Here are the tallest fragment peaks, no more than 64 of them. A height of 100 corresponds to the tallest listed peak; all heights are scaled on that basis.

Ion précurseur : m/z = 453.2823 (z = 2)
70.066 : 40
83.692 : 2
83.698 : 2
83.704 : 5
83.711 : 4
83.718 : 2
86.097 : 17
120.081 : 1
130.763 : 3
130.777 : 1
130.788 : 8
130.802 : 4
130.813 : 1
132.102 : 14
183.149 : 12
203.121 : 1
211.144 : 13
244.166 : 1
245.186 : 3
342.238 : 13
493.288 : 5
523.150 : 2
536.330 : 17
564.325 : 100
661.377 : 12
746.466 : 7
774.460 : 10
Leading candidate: RPAPAAPLL
Confidence: fairly high, 95%
Mods: none
Formula: C42H72N12O10
Calculated monoisotopic mass: 904.5494 Da
Share of listed intensity explained: 87%
Cleavages seen: 4 of 8
From protein: Zinc finger protein 385A (ZNF385A, Q96PM9)
Protein positions: 349-357
Taxon: Homo sapiens
Observed mass: 904.550 Da
Stretches of unproven order: R1-A5
What each peak is: 132.102: y1+; 245.186: y2+; 342.238: y3+; 493.288: b5+; 564.325: b6+; 661.377: b7+; 774.460: b8+; 536.330: a6+; 746.466: a8+; 183.149: PL-CO internal; 211.144: PL internal; 70.066: immonium P; 86.097: immonium L/I

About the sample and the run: Material from Homo sapiens was analysed. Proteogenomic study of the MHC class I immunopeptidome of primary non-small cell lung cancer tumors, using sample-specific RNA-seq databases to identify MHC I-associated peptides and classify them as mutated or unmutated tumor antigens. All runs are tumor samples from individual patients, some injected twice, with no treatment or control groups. Sample conditions: material: lung tumor tissue; clinical group: non-small cell lung carcinoma; extract: MHC class I immunoprecipitation (W6/32), eluted peptides. Peptides analyzed as is, no protease digest. Measurements were performed with orbitrap as the instrument.